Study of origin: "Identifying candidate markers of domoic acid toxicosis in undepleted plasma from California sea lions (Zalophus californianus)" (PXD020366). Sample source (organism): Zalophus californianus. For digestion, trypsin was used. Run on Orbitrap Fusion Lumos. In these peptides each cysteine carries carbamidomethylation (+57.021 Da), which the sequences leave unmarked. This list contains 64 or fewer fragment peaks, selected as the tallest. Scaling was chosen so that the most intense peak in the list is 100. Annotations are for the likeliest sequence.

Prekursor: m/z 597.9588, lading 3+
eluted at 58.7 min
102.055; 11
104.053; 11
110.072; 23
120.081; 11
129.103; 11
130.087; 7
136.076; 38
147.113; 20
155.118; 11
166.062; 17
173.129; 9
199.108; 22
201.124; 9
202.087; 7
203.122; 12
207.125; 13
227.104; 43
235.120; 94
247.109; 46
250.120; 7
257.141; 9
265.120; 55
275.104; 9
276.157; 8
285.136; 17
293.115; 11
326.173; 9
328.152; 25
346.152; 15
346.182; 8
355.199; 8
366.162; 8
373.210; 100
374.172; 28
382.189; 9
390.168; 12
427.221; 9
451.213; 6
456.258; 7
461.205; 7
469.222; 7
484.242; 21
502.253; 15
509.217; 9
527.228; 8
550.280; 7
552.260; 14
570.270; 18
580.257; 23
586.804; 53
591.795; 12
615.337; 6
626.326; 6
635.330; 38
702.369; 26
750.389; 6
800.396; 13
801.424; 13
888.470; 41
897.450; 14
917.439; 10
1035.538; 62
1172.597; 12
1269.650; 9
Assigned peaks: 147.11 (y1 +K), 276.16 (y2 +E), 373.21 (y3 +P), 502.25 (y4 +E), 615.34 (y5 +I), 702.37 (y6 +S), 888.47 (y8 +SV), 1035.54 (y9 +F), 1172.60 (y10 +H), 586.80 (y10^2), 1269.65 (y11 +P), 635.33 (y11^2), 750.39 (y13^2 +VM), 293.12 (b2 +EY), 129.10 (y1-H2O), 130.09 (y1-NH3), 355.20 (y3-H2O), 484.24 (y4-H2O), 626.33 (y11-H2O^2), 275.10 (b2-H2O), 374.17 (b3-H2O), 102.06 (a1), 265.12 (a2), 173.13 (int. SI-CO), 199.11 (int. EP-CO), 201.12 (int. SI), 207.13 (int. PH-CO), 227.10 (int. EP), 235.12 (int. PH), 257.14 (int. HF-CO), 285.14 (int. HF), 366.16 (int. MPH), 382.19 (int. PHF), 427.22 (int. SIEP), 469.22 (int. PHFS), 104.05 (immonium M), 110.07 (immonium H), 120.08 (immonium F), 136.08 (immonium Y)
Sequences that fit: {"EYVMPHFSVSIEPEK": "99%"}
Modified residues: none; Molecular formula: C82H122N18O25S; Monoisotopic mass: 1790.8549 Da; Precursor error: -0.2 ppm; Explained intensity: 73%; Source protein: Complement C5 (C5, A0A6J2EZS2); Location: 221-235; Species: Zalophus californianus; Measured neutral mass: 1790.855 Da; Order taken from the database: E1-Y2, V3-M4, S8-V9